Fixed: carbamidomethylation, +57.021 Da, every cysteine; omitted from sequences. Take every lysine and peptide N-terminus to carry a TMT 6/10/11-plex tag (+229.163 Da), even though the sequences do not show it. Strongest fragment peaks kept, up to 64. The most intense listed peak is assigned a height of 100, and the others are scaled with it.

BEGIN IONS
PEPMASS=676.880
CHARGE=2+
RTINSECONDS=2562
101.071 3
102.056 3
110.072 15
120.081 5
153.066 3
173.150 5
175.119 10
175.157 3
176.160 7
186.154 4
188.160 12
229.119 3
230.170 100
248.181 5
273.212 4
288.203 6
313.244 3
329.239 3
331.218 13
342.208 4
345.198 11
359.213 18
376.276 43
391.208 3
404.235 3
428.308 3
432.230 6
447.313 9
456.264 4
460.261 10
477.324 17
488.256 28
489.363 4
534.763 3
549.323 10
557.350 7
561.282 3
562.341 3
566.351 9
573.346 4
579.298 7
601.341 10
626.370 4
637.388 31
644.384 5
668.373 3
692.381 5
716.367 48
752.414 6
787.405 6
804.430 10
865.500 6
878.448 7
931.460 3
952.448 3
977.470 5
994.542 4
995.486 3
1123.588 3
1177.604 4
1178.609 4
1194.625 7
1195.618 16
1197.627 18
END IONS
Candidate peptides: {"EELDAW[+3.9949]K": "90%"}
PTMs: oxidation to kynurenine on W6
Molecular formula: C55[13C]8H99N11[15N]2O19
Backbone bonds with an ion: 6 of 6
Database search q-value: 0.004
Protein match: von Willebrand factor A domain-containing protein 8 (Vwa8, Q8CC88)
Position in protein: 221-227
Taxon: Mus musculus
Order not fixed by the main ion series: none
Peak identities: y_1 +K at 376.276, y_2 +W[+3.9949] at 566.351, y_3 +A at 637.388, y_4 +D at 752.414, y_5 +L at 865.500, y_6 +E at 994.542, b_1 +E at 359.213, b_2 +E at 488.256, b_3 +L at 601.341, b_4 +D at 716.367, b_5 +A at 787.405, b_6 +W[+3.9949] at 977.470, y_2-NH3 at 549.323, a_1 at 331.218, a_2 at 460.261, a_3 at 573.346, int. LD at 229.119, immonium E at 102.056, cleaved tag at 230.170

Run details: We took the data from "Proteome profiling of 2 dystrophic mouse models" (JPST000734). Source species: Mus musculus. Sample conditions: strain: C57BL/6 background; material: tibialis anterior muscle; health: mixed: healthy and Duchenne muscular dystrophy models; time: 16 weeks of age; multiplexed genotypes: wild type, mdx, mdx52 (3 mice each); fraction: IEF fraction 24. Proteins were subjected to digestion with trypsin. Spectra were acquired by HCD fragmentation; the instrument was Q Exactive.